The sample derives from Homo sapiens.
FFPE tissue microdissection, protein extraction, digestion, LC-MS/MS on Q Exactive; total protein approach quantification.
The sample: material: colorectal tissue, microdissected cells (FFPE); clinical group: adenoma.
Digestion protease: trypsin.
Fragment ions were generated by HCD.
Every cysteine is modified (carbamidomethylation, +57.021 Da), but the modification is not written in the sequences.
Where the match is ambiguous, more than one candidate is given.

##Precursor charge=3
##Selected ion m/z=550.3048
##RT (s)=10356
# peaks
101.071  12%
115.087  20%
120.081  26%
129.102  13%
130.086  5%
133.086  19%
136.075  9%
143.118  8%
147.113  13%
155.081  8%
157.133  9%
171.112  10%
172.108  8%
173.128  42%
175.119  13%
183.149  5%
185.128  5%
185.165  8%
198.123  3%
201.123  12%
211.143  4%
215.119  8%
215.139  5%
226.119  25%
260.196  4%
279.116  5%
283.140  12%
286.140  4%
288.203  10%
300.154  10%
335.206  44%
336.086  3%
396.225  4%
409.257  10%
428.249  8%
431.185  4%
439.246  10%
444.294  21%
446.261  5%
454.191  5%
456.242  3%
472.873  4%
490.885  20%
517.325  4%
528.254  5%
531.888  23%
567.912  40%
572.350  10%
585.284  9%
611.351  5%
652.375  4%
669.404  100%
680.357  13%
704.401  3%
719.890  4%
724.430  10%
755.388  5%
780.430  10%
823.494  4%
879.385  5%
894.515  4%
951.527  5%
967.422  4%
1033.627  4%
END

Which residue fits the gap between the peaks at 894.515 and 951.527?
A difference of 57.012 is observed; it matches glycine (G), residue mass 57.021.

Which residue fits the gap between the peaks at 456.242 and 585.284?
Gap: 129.042 | Match: glutamate (E) | Residue mass: 129.043

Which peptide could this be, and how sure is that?
N[Deamidated]GLGLELGPQPQGVLR
P(correct): 0.99

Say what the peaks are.
101.071 → imm(Q)
175.119 → y1
283.140 → internal GPQ
286.140 → b3
288.203 → y2
300.154 → internal GLE
335.206 → y6(2+)
396.225 → internal LGPQ
428.249 → a5
439.246 → y8-17(2+)
444.294 → y4
456.242 → b5
572.350 → y5
585.284 → b6
652.375 → y6-17
669.404 → y6
680.357 → b7-18
755.388 → b8
780.430 → y7-17
894.515 → y8
951.527 → y9

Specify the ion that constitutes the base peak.
m/z 669.404 is y6: the last 6 residues (PQGVLR), charge 1+.